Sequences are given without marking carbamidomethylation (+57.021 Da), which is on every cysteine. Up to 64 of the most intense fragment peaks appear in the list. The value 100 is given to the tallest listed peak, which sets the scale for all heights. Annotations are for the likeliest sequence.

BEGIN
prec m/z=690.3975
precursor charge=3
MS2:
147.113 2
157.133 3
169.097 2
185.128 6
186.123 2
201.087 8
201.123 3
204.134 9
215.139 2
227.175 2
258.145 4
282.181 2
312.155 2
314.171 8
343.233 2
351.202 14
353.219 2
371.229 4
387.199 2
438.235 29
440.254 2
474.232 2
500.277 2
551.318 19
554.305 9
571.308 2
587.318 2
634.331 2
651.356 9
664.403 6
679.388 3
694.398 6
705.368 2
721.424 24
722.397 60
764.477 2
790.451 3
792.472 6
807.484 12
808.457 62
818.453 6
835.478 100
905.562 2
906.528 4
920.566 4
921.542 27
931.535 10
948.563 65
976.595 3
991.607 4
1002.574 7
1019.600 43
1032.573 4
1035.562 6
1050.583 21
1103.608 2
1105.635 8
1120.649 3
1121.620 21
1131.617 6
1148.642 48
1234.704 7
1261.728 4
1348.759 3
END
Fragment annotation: 147.113 [y1] | 157.133 [internal-AI-CO] | 169.097 [internal-PA] | 185.128 [internal-AI] | 186.123 [y2-H2O] | 201.087 [internal-AE] | 201.123 [internal-IS] | 204.134 [y2] | 227.175 [internal-IL] | 258.145 [internal-ISG] | 282.181 [internal-PAI] | 314.171 [internal-LAE] | 351.202 [y3] | 371.229 [internal-ISGI] | 438.235 [y4] | 551.318 [y5] | 554.305 [b4] | 634.331 [b5-NH3] | 651.356 [b5] | 664.403 [y6] | 694.398 [a6] | 705.368 [b6-NH3] | 721.424 [y7] | 722.397 [b6] | 790.451 [y8-H2O] | 807.484 [a7] | 808.457 [y8] | 818.453 [b7-NH3] | 835.478 [b7] | 920.566 [a8] | 921.542 [y9] | 931.535 [b8-NH3] | 948.563 [b8] | 991.607 [a9] | 1002.574 [b9-NH3] | 1019.600 [b9] | 1032.573 [y10-H2O] | 1050.583 [y10] | 1103.608 [y11-H2O] | 1120.649 [a10] | 1121.620 [y11] | 1131.617 [b10-NH3] | 1148.642 [b10] | 1234.704 [y12] | 1261.728 [b11] | 1348.759 [b12]
Rank 1: RPK[+43.0058]EPAILAEISGIISFGK (prob. 90%)
PTMs: carbamylation on K3
Molecular formula: C94H157N25O27
Theoretical neutral mass: 2068.1681 Da
Matched intensity: 93%
Bonds covered: 15 of 18
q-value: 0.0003
Taxon: Enterobacter cloacae
Precursor neutral mass: 2068.171 Da

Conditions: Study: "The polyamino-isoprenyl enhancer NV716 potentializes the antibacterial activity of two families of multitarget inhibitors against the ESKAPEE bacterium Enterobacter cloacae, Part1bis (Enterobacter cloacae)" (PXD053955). Sample from Enterobacter cloacae. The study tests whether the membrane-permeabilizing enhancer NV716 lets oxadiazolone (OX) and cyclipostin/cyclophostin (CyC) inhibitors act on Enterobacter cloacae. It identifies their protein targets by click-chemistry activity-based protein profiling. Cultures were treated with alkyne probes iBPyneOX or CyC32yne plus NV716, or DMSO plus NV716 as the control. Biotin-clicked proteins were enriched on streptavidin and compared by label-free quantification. Sample details: strain: ATCC 23355; material: cell lysate; extract: streptavidin enrichment of click-labelled proteins. The proteins underwent trypsin digestion. Recorded on Q Exactive Plus. Note that fragments of known charge are reported as if singly charged.